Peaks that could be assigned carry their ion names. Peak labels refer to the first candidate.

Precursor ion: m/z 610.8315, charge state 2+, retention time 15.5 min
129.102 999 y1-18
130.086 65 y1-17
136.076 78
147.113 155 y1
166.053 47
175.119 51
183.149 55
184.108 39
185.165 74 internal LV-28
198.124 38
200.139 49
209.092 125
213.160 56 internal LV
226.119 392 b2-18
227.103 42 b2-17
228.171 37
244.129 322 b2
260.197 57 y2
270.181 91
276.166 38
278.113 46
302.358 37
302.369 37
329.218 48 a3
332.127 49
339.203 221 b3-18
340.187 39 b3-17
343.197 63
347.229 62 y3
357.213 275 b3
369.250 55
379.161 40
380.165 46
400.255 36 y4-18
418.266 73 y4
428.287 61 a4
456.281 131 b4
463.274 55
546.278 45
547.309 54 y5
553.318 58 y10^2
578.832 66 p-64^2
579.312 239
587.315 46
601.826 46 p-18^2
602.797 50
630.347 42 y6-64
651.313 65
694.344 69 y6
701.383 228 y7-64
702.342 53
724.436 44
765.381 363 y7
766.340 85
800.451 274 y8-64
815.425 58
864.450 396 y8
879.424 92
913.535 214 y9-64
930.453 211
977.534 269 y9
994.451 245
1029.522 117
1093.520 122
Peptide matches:
* DKLVAM[+15.9949]EASLK [0.99]
PTMs: oxidation on M6
Formula: C52H93N13O18S
Mass error: +0.2 ppm
Matched intensity: 67%
Backbone bonds with an ion: 10 of 10
Measured neutral mass: 1219.648 Da
Stretches of unproven order: none

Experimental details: Organism of origin: Legionella pneumophila. Digestion protease: trypsin. Instrument: Q Exactive (fragmentation by HCD).